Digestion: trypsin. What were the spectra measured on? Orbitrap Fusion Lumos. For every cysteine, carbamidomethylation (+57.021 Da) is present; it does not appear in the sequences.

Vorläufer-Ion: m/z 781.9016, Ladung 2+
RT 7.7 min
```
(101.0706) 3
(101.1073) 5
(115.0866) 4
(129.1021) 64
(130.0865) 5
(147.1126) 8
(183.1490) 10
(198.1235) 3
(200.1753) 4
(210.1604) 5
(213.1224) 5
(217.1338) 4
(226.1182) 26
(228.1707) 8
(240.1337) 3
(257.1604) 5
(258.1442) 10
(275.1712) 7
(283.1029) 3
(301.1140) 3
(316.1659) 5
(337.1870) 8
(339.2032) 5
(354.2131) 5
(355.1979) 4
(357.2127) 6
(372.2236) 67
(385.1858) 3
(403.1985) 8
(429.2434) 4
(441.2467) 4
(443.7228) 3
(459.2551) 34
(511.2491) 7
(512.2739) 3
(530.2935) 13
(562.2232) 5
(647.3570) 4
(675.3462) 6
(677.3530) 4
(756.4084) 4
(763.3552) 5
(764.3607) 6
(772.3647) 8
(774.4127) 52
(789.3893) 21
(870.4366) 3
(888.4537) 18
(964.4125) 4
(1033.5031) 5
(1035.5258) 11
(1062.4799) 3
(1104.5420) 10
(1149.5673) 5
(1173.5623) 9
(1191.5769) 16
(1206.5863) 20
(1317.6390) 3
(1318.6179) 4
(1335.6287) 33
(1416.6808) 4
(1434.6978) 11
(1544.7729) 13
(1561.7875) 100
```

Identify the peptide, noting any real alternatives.
1) KVEGNFNPFASPQK (confidence 0.99)

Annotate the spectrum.
* 372.2236 = y3
* 129.1021 = y1-H2O
* 774.4127 = y7
* 459.2551 = y4
* 1335.6287 = y12
* 226.1182 = int PQ
* 789.3893 = b7
* 1206.5863 = y11
* 888.4537 = y8
* 1191.5769 = b11
* 530.2935 = y5
* 1035.5258 = y9
* 1434.6978 = y13
* 1104.5420 = b10
* 258.1442 = y2-NH3
* 1173.5623 = b11-H2O
* 147.1126 = y1
* 772.3647 = b7-NH3
* 228.1707 = b2
* 403.1985 = int PFAS
* 511.2491 = b5-NH3
* 275.1712 = y2
* 675.3462 = b6
* 357.2127 = b3
* 1149.5673 = y10
* 1033.5031 = b9
* 130.0865 = y1-NH3
* 354.2131 = y3-H2O
* 257.1604 = y2-H2O
* 339.2032 = b3-H2O
* 101.1073 = a1
* 316.1659 = int PFA
* 210.1604 = b2-H2O
* 1416.6808 = b13
* 1318.6179 = y12-NH3
* 441.2467 = y4-H2O
* 756.4084 = y7-H2O
* 677.3530 = y6
* 200.1753 = a2
* 355.1979 = y3-NH3
* 283.1029 = int EGN-H2O
* 198.1235 = int PQ-CO
* 443.7228 = b8(2+)
* 870.4366 = y8-H2O
* 101.0706 = Imm-Q
* 301.1140 = int EGN

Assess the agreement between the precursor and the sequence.
The expected m/z is 781.9017, making the error -0.2 ppm.

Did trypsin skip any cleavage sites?
n = 1; after K1.

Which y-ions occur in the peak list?
y1, y2, y3, y4, y5, y6, y7, y8, y9, y10, y11, y12 and y13.

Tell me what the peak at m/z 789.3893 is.
For m/z 789.3893, the assignment is b7: the first 7 residues (KVEGNFN), charge 1+.